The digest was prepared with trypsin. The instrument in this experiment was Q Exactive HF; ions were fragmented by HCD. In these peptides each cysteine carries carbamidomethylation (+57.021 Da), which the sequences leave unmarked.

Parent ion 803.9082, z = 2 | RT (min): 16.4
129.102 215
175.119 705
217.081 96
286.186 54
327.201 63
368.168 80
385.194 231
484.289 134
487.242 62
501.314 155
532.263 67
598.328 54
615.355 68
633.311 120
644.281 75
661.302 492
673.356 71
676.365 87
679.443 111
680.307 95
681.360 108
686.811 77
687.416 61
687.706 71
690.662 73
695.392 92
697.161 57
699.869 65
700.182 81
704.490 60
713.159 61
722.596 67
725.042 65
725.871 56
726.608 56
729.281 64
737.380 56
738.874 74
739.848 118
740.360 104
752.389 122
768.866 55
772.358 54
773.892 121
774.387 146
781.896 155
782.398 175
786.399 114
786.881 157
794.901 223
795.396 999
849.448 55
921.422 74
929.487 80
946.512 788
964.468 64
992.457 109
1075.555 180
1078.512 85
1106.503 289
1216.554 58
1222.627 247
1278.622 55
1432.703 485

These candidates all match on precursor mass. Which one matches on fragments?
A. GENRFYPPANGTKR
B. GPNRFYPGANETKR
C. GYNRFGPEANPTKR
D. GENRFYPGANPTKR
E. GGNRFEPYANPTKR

Choice E (GGNRFEPYANPTKR).

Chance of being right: 0.99
Marked peaks:
y1: 175.12
y2-NH3: 286.19
internal PTK: 327.20
b4-NH3: 368.17
b4: 385.19
y4-NH3: 484.29
y4: 501.31
b5: 532.26
y5-NH3: 598.33
y5: 615.36
a6: 633.31
b6-NH3: 644.28
b6: 661.30
precursor-H2O++: 794.90
precursor-NH3++: 795.40
y7: 849.45
b8: 921.42
y8-NH3: 929.49
y8: 946.51
a9: 964.47
b9: 992.46
y9: 1075.56
a10: 1078.51
b10: 1106.50
y10: 1222.63
b13: 1432.70